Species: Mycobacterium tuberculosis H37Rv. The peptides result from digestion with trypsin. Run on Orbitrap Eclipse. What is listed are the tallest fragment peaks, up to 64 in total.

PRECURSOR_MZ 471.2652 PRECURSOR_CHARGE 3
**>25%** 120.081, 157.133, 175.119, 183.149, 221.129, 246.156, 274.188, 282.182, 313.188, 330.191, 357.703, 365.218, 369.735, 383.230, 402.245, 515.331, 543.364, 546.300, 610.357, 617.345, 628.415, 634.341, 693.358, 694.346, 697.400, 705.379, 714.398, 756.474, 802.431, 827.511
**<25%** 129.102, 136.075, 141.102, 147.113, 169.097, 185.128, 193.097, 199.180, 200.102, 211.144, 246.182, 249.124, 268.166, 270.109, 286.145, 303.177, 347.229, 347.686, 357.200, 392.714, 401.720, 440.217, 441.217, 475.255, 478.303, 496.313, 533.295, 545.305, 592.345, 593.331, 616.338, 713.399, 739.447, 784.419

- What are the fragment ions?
  147.113 y(1) +K | 246.182 y(2) +V | 347.229 y(3) +T | 533.295 y(5) +GE | 634.341 y(6) +T | 705.379 y(7) +A | 802.431 y(8) +P | 401.720 y(8)(2+) | 211.144 b(2) +PI | 282.182 b(3) +A | 383.230 b(4) +T | 496.313 b(5) +I | 610.357 b(6) +N | 129.102 y(1)-H2O | 784.419 y(8)-H2O | 392.714 y(8)-H2O(2+) | 365.218 b(4)-H2O | 478.303 b(5)-H2O | 592.345 b(6)-H2O | 593.331 b(6)-NH3 | 183.149 a(2)

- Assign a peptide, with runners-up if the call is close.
  - PIATINPATGETVK (99%)
Likely co-fragmented peptide: IAQLLVQR (2+, m/z 470.80): 175.119 y(1) | 185.128 b(2) | 303.177 y(2) | 313.188 b(3) | 402.245 y(3) | 515.331 y(4) | 628.415 y(5) | 756.474 y(6) | 827.511 y(7)